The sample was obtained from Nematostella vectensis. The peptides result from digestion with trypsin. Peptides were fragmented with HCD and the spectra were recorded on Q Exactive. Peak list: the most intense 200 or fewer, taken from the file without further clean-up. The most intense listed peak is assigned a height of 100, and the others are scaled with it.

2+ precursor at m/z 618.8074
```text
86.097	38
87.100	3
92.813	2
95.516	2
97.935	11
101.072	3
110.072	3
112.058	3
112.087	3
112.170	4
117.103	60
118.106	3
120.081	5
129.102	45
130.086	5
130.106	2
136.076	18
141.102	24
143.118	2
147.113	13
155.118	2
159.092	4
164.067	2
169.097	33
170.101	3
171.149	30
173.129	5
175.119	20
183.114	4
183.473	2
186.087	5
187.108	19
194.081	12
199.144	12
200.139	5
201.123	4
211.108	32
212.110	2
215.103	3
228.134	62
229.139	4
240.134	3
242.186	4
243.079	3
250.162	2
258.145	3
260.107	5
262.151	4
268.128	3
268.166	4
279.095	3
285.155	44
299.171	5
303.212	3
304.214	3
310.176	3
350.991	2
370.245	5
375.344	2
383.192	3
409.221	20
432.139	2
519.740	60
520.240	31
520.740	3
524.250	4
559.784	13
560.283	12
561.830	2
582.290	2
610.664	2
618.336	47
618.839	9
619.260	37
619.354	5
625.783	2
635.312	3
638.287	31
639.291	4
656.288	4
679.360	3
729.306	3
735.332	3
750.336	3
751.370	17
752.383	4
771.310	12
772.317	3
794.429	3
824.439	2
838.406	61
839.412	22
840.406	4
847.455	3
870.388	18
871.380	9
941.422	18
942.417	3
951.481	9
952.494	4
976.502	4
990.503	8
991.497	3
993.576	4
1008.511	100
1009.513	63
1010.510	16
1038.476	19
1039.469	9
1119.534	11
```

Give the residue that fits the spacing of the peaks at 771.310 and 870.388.
The separation is 99.078, consistent with valine (V) at residue mass 99.068.

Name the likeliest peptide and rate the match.
VVPAVDC(+57.02)WYK, almost certain, 99%

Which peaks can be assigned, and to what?
129.102: y1-H2O; 130.086: y1-NH3; 130.106: y1-H2O isotope; 136.076: Y immonium; 147.113: y1; 159.092: W immonium; 171.149: a2; 199.144: b2; 268.166: internal VPA; 310.176: y2; 383.192: internal PAVD; 519.740: y8++; 520.240: y8++ isotope; 520.740: y8++ 2nd isotope; 656.288: y4; 729.306: internal PAVDC(+57.02)W; 771.310: y5; 772.317: y5 isotope; 870.388: y6; 941.422: y7; 1038.476: y8; 1119.534: y9-H2O

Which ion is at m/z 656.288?
At m/z 656.288: y4, corresponding to the last 4 residues (CWYK), charge 1+.

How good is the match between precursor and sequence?
theoretical_mz=618.8077; error=-0.5 ppm.

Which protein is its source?
Agmatinase (NEMVEDRAFT_v1g211198, A7SEW0), residues 195 to 204.